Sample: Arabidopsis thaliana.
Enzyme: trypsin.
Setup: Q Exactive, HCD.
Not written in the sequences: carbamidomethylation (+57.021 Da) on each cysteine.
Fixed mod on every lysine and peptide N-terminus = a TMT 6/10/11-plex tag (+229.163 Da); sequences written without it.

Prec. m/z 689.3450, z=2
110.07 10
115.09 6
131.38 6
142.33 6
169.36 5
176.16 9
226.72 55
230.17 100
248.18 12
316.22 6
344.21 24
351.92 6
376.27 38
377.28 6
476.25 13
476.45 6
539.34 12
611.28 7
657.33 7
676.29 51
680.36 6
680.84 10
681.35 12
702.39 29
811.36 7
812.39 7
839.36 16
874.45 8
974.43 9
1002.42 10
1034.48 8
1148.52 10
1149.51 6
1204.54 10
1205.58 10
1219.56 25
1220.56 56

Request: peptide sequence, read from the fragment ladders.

The neutral mass is 1376.675 Da for the 2+ precursor at m/z 689.3450.

y series, reading in from the C-terminus, initial value water plus a proton (19.018):
y1 376.27: +357.25 = K(+229.16)
y2 539.34: +163.07 = Y
y3 702.39: +163.05 = Y
y5 874.45: +172.06 = a gap consistent with D + G
y6 1034.48: +160.03 = C(+57.02)
What remains between the final y ion and the whole peptide (MH+)? 343.20 = N with the terminal +229.16

The b ions, taken from the N-terminus, build up from a proton (1.007):
b1 344.21: +343.20 = N with the terminal +229.16
b? 676.29: +332.08 = an unread stretch
b? 839.36: +163.07 = Y
b? 1002.42: +163.06 = Y
MH+ less water exceeds the last b ion by 357.25, corresponding to K(+229.16)

Putting the steps together: NC[172.06 Da]YYK. This is not a full sequence.

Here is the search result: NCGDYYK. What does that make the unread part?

The gap of 172.06 is GD, calculated 172.048.
The whole peptide comes to 1376.680 Da, against 1376.675 measured.

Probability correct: 99%
Fragment annotation:
230.17 → cleaved tag
316.22 → a1
344.21 → b1
376.27 → y1
377.28 → y1 M+1
476.25 → a2
539.34 → y2
676.29 → b4
702.39 → y3
811.36 → a5
839.36 → b5
874.45 → y5
974.43 → a6
1002.42 → b6
1034.48 → y6